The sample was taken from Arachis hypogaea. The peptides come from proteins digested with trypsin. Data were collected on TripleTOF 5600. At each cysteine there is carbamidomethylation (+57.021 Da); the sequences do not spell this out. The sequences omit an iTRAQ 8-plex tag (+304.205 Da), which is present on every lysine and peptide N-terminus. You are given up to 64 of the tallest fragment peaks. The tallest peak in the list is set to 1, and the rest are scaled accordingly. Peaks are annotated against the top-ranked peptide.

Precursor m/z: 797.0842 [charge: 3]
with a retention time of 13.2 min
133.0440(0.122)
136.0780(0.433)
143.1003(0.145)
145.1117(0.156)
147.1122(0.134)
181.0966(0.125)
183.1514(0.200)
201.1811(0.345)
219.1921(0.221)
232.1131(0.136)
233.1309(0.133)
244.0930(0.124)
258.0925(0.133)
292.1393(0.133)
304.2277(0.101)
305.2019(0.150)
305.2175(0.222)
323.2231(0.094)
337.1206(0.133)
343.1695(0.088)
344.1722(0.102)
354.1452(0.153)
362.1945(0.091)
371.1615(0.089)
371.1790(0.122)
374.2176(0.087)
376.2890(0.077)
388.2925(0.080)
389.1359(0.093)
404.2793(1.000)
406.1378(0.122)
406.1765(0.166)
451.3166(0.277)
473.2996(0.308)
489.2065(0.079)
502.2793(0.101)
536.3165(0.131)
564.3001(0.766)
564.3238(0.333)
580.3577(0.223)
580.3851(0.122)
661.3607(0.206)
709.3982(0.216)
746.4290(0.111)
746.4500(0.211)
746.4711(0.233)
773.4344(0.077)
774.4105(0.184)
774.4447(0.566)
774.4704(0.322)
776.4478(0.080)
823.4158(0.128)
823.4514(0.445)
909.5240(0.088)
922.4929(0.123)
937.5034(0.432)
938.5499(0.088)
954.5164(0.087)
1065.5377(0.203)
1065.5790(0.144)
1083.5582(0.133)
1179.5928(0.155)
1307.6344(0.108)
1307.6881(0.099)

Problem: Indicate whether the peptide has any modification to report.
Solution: None.

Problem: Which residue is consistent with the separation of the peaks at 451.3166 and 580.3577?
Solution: The step is 129.0411; glutamate (E) has residue mass 129.0426 and matches it.

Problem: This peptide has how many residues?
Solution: The peptide is 14 residues long.

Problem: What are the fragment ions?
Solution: y(1) = 451.3166, y(2) = 580.3577, y(3) = 709.3982, y(4) = 823.4514, b(1) = 404.2793, b(3) = 661.3607, b(4) = 774.4447, b(5) = 937.5034, b(6) = 1065.5790, b(7) = 1179.5928, a(1) = 376.2890, a(2) = 536.3165, a(4) = 746.4500, immonium C(cam) = 133.0440, immonium Y = 136.0780

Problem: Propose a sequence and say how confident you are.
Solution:
1) VCPIYQNQCVNEEK [very high]